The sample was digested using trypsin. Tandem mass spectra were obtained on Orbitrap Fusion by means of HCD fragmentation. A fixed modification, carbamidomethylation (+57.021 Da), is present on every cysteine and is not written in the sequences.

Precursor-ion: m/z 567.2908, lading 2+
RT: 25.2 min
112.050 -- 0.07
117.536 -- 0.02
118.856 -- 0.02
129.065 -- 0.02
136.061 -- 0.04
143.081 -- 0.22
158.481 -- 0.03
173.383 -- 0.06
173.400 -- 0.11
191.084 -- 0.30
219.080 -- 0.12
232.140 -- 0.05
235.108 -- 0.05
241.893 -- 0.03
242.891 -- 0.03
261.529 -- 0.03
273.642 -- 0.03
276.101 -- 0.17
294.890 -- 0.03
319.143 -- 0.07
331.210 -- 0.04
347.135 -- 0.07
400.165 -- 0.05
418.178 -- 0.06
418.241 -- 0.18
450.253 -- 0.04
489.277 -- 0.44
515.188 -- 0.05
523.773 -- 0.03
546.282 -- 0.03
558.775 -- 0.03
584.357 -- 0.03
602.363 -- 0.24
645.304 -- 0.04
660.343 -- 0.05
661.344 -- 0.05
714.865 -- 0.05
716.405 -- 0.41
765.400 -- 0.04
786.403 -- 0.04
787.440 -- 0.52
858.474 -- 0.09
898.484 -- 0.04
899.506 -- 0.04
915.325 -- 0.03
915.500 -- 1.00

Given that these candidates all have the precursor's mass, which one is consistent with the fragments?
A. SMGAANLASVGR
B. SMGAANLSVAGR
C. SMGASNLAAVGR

Answer: A

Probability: 99%
What each peak is: y10 = 915.500, y8 = 787.440, y5 = 489.277, y7 = 716.405, a2 = 191.084, y6 = 602.363, internal-AA = 143.081, y4 = 418.241, b3 = 276.101, b2 = 219.080, y9 = 858.474, b4 = 347.135, a4 = 319.143, b5 = 418.178, b5-H2O = 400.165, y2 = 232.140, b6-NH3 = 515.188, b7 = 645.304, y10-NH3 = 898.484, y3 = 331.210, y6-H2O = 584.357, y11²⁺ = 523.773, precursor-NH3²⁺ = 558.775, internal-GA = 129.065